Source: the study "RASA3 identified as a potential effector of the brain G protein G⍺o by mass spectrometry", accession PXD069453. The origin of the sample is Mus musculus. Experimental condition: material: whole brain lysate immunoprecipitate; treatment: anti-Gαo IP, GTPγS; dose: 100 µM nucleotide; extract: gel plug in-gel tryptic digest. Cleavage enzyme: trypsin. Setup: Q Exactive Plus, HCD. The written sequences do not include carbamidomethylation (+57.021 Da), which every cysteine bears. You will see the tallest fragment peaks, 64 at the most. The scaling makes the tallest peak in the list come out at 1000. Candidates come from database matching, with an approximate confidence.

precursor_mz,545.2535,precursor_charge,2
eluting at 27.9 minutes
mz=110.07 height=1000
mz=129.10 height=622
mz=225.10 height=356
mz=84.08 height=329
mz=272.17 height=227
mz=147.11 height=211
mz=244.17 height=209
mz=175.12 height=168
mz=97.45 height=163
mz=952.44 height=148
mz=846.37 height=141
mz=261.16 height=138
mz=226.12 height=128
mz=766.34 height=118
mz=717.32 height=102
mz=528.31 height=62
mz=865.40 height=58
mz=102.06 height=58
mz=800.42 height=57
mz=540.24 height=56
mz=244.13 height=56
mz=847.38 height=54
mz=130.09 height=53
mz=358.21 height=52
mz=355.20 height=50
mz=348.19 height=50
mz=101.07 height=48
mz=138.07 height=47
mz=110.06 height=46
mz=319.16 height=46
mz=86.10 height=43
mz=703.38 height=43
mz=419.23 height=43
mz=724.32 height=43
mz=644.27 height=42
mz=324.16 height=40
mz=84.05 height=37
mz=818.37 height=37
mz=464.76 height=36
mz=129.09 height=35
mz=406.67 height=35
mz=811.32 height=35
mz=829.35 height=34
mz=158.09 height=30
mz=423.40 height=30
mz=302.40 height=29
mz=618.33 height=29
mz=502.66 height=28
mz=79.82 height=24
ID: HSVSEMASNK
Estimated confidence: 99%
Precursor error: +0.4 ppm | Cleavages seen: 8 of 9 | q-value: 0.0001 | Measured neutral mass: 1088.492 Da
Identified fragments:
y1 147.11
y2 261.16
y3 348.19
y4 419.23
y7 766.34
y8 865.40
y9 952.44
b2 225.10
b3 324.16
b5 540.24
b8 829.35
y1-H2O 129.10
y1-NH3 130.09
y2-NH3 244.13
b7-H2O 724.32
imm. E-H2O 84.05
imm. K-NH3 84.08
imm. E 102.06
imm. H 110.07